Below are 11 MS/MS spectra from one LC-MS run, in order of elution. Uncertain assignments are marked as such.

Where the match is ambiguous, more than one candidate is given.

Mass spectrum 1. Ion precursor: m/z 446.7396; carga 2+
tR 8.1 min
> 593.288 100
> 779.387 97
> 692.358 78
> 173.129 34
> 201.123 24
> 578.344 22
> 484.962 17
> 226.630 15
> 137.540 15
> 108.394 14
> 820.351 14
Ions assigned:
- 593.288: y(5)
- 779.387: y(7)
- 692.358: y(6)
- 173.129: a(2)
- 201.123: b(2)
Putative peptide: LSVSETTR (0.90)
Error: -1.7 ppm
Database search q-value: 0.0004
Protein's organism: Eubacterium maltosivorans

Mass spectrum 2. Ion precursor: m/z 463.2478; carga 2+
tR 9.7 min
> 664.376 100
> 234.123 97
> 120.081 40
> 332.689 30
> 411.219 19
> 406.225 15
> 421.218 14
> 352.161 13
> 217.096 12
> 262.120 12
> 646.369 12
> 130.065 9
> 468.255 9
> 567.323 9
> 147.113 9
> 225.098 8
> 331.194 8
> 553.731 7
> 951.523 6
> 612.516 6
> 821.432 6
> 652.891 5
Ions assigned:
- 664.376: y(6)
- 234.123: a(2)
- 120.081: Imm-F
- 332.689: y(6)(2+)
- 406.225: y(7)(2+)
- 421.218: int(PVHS)
- 262.120: b(2)
- 646.369: y(6)-H2O
- 468.255: y(4)
- 567.323: y(5)
- 147.113: y(1)
- 225.098: int(HS)
- 331.194: y(3)
Putative peptide: NFPVHSPK (0.99)
Error: -0.8 ppm
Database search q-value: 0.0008
Protein's organism: Eubacterium maltosivorans

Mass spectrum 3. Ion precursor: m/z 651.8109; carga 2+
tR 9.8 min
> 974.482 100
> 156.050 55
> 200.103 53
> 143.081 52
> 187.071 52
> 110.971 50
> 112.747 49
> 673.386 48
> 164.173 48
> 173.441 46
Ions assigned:
- 974.482: y(9)
- 200.103: b(3)
- 143.081: b(2)
- 187.071: int(GE)
- 673.386: y(6)
Putative peptide: AAGEGEDVEAINK (0.90)
Error: -2.1 ppm
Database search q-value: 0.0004
Protein's organism: Eubacterium maltosivorans

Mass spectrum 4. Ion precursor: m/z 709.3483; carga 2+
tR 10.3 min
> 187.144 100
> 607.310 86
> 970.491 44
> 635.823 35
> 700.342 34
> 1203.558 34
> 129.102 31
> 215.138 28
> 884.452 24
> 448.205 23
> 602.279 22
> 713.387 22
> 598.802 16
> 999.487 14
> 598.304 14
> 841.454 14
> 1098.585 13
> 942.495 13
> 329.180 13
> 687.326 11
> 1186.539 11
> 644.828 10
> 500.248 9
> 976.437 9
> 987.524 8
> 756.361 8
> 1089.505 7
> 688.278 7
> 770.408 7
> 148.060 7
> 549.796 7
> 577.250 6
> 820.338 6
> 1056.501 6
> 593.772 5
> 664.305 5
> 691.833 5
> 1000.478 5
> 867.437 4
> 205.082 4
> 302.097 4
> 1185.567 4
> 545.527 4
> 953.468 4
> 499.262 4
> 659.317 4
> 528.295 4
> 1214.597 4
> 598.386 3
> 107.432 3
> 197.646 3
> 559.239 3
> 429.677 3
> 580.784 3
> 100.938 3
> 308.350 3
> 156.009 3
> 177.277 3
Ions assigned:
- 187.144: a(2)
- 607.310: b(10)(2+)
- 970.491: b(8)
- 635.823: b(11)(2+)
- 700.342: parent-H2O(2+)
- 1203.558: y(10)
- 215.138: b(2)
- 448.205: y(4)
- 602.279: y(10)(2+)
- 713.387: b(6)
- 598.802: b(10)-NH3(2+)
- 598.304: b(10)-H2O(2+)
- 841.454: b(7)
- 1098.585: b(9)
- 942.495: a(8)
- 329.180: b(3)
- 1186.539: y(10)-NH3
- 976.437: y(8)
- 1089.505: y(9)
- 688.278: y(6)-NH3
- 148.060: y(1)
- 549.796: b(9)(2+)
- 577.250: y(5)
- 820.338: y(7)
- 593.772: y(10)-NH3(2+)
- 205.082: y(2)
- 302.097: y(3)-H2O
- 953.468: b(8)-NH3
- 499.262: int(NLRD)
- 559.239: y(5)-H2O
Putative peptide: TINLRDQEKDGE (0.99)
Error: -1.7 ppm
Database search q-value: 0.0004
Protein's organism: Eubacterium maltosivorans

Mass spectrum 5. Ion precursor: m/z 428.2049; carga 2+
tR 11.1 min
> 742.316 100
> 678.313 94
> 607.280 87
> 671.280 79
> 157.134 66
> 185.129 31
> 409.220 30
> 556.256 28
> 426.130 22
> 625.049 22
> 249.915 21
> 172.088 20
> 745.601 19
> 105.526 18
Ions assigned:
- 742.316: y(6)
- 607.280: y(5)-CH4SO
- 671.280: y(5)
- 157.134: a(2)
- 185.129: b(2)
- 409.220: y(3)
- 556.256: y(4)
- 426.130: int(DM[+15.9949]Y)
Putative peptide: LADM[+15.9949]YAR (0.99)
Error: -0.5 ppm
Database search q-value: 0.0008
Protein's organism: Eubacterium maltosivorans

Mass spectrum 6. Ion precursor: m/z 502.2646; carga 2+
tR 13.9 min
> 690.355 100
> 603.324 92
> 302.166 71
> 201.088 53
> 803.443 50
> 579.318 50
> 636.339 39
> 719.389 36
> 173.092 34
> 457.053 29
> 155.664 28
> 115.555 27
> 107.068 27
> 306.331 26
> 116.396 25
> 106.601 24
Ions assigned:
- 690.355: y(6)
- 603.324: y(5)
- 302.166: y(5)(2+)
- 201.088: b(2)
- 803.443: y(7)
- 173.092: a(2)
Putative peptide: AELSPYAPR (0.90)
Error: +1.2 ppm
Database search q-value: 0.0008
Protein's organism: Eubacterium maltosivorans

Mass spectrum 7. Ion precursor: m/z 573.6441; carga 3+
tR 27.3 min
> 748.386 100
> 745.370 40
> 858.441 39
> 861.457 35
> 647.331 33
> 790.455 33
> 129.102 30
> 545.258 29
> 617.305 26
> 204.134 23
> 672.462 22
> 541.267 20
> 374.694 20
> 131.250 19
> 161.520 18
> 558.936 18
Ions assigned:
- 748.386: y(7)
- 745.370: b(6)
- 858.441: b(7)
- 861.457: y(8)
- 647.331: y(6)
- 129.102: y(1)-H2O
- 204.134: y(2)
- 374.694: y(7)(2+)
Putative peptide: IAKDWMLITAEKDGK (0.90)
Error: +1.8 ppm
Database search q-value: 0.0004
Protein's organism: Eubacterium maltosivorans

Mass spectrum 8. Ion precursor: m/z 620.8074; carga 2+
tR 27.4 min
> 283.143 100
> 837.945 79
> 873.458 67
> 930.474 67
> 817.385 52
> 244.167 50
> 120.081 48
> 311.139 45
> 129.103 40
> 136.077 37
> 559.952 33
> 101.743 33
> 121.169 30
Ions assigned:
- 283.143: a(2)
- 930.474: y(8)
- 817.385: y(7)
- 244.167: y(2)
- 120.081: Imm-F
- 311.139: b(2)
- 129.103: y(1)-H2O
- 136.077: Imm-Y
Putative peptide: FYLSEEDLPK (0.90)
Error: -1.7 ppm
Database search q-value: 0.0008
Protein's organism: Eubacterium maltosivorans

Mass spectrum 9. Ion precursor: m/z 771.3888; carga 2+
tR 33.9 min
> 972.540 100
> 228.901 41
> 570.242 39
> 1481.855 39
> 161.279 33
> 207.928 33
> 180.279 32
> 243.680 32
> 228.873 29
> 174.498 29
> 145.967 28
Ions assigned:
- 972.540: y(8)
- 570.242: b(5)
Putative peptide: VSDHMPEIIEMIK (0.60)

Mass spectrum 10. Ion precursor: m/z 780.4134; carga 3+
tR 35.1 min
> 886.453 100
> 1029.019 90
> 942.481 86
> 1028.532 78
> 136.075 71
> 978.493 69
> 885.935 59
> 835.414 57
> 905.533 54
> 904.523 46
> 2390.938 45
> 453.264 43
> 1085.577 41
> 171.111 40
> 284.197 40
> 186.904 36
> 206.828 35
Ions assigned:
- 942.481: y(16)(2+)
- 1028.532: y(18)(2+)
- 885.935: y(15)(2+)
- 835.414: y(14)(2+)
- 171.111: b(2)
- 284.197: b(3)
Putative peptide: AVITALTSTFFNEETDRKAPK (0.90)
Error: +0.6 ppm
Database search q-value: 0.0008
Protein's organism: Eubacterium maltosivorans

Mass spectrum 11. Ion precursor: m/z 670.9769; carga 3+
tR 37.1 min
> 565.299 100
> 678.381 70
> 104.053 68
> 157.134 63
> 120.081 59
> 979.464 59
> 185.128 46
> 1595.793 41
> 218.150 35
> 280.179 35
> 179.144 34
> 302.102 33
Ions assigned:
- 565.299: y(5)
- 678.381: y(6)
- 104.053: Imm-M
- 157.134: a(2)
- 120.081: Imm-F
- 979.464: y(9)
- 185.128: b(2)
- 218.150: y(2)
Putative peptide: AINDGLEMGMDDAIAFEAK (0.90)
Error: +0.7 ppm
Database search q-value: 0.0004
Protein's organism: Eubacterium maltosivorans

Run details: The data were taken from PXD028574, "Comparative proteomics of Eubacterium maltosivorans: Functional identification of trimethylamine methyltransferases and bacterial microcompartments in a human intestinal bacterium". Origin (species): Eubacterium maltosivorans. Sample conditions: material: cells; medium: basal medium with 2.5 g/L peptone and 2.5 g/L yeast extract; time: late exponential phase. Digestion was done with trypsin. The measurements used Orbitrap Exploris 480 as the mass spectrometer and HCD for fragmentation.